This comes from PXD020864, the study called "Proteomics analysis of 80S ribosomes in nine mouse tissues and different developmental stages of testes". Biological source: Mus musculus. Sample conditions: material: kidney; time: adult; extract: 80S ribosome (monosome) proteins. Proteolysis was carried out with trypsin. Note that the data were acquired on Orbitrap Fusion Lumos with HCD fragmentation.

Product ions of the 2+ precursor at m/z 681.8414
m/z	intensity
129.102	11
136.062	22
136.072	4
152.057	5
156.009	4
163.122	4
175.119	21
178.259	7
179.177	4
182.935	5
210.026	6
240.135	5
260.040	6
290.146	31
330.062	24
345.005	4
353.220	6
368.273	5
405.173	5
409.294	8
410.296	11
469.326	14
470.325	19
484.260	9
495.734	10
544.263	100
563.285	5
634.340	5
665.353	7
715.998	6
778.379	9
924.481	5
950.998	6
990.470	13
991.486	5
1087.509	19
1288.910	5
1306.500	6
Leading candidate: KFPPDGSAPYGAR, confident
Calculated mass: 1361.6728 Da
Error: -3.3 ppm
Cleavages seen: 6 of 12
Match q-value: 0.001
Peaks accounted for:
175.119	y1
495.734	y10++
544.263	y11++
563.285	y5
634.340	y6
778.379	y8
990.470	y10
1087.509	y11